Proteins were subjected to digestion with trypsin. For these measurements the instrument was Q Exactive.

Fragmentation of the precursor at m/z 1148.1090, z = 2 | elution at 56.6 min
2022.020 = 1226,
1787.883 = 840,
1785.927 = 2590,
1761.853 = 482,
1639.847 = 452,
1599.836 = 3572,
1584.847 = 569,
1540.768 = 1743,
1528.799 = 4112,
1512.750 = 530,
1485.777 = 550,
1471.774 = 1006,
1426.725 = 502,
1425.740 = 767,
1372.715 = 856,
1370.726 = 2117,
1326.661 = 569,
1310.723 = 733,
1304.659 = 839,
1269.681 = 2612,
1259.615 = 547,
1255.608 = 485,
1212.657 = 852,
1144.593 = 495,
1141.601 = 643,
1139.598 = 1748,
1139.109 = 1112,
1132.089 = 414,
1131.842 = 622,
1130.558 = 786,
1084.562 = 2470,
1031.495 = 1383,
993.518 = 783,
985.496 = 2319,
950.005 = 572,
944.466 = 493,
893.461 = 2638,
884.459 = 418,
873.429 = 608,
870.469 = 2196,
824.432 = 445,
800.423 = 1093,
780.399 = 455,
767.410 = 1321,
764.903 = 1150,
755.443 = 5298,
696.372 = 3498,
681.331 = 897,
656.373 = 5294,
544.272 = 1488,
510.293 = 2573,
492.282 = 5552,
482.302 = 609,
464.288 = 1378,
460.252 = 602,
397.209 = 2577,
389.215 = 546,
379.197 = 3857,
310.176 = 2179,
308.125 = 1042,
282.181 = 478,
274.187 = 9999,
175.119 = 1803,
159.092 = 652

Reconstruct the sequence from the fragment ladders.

The precursor ion at m/z 1148.1090 carries charge 2+, so its neutral mass is 2294.203 Da.

y ions, from the C-terminus, starting at water plus a proton (19.018):
y1 175.119: +156.101 = R
y2 274.187: +99.068 = V
y3 389.215: +115.028 = D
y4 460.252: +71.037 = A
y6 656.373: +196.121 = a gap, perhaps P + V
y7 755.443: +99.070 = V
y8 870.469: +115.026 = D
y9 985.496: +115.027 = D
y10 1084.562: +99.066 = V
y11 1212.657: +128.095 = K
y12 1269.681: +57.024 = G
y13 1370.726: +101.045 = T
y14 1471.774: +101.048 = T
y15 1528.799: +57.025 = G
y16 1599.836: +71.037 = A
y17 1785.927: +186.091 = W
Delta mass, final y ion to intact peptide (MH+): 509.28 = a gap of unknown composition

b series, read from the N-terminus, beginning at a proton (1.007):
b(n) 310.176: +309.169 = a gap of unknown composition
b(n) 397.209: +87.033 = S
b(n) 510.293: +113.084 = L/I
b(n) 696.372: +186.079 = W
b(n) 767.410: +71.038 = A
b(n) 824.432: +57.022 = G
b(n) 1310.723: +486.291 = a gap of unknown composition
b(n) 1425.740: +115.017 = D
b(n) 1540.768: +115.028 = D
b(n) 1639.847: +99.079 = V
b(n) 2022.020: +382.173 = a gap of unknown composition
Gap between the last b ion and the whole peptide (MH+, less water): 255.18 = a gap, perhaps R + V

Reading, N- to C-terminus: [309.169]SLWAGTTGKVDDV[196.121]ADVR (unresolved stretches are given as masses). L is written for L/I.

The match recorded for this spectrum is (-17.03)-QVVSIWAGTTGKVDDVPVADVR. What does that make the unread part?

(-17.03)-QVV accounts for the 309.169 gap (calc. 309.169).
PV accounts for the 196.121 gap (calc. 196.121).
Peptide mass: 2294.191 Da (calculated).

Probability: 90%
Annotation:
m/z 175.12: y1
m/z 274.19: y2
m/z 389.22: y3
m/z 460.25: y4
m/z 656.37: y6
m/z 755.44: y7
m/z 870.47: y8
m/z 985.50: y9
m/z 1084.56: y10
m/z 1212.66: y11
m/z 1269.68: y12
m/z 1370.73: y13
m/z 1471.77: y14
m/z 1528.80: y15
m/z 764.90: y15²⁺
m/z 1599.84: y16
m/z 800.42: y16²⁺
m/z 1785.93: y17
m/z 893.46: y17²⁺
m/z 950.01: y18²⁺
m/z 993.52: y19²⁺
m/z 310.18: b3
m/z 397.21: b4
m/z 510.29: b5
m/z 696.37: b6
m/z 767.41: b7
m/z 824.43: b8
m/z 1310.72: b13
m/z 1425.74: b14
m/z 1540.77: b15
m/z 1639.85: b16
m/z 2022.02: b20
m/z 884.46: y17-H2O²⁺
m/z 379.20: b4-H2O
m/z 492.28: b5-H2O
m/z 282.18: a3
m/z 1139.60: precursor-NH3²⁺
m/z 159.09: imm(W)
Probably mixed in: SYGLLDENVYTFIVHPDANK, 2+, precursor 1148.07. Ions: b3 308.13, y5 544.27, y6 681.33, y7 780.40, y10 1141.60, y11 1304.66, y15 1761.85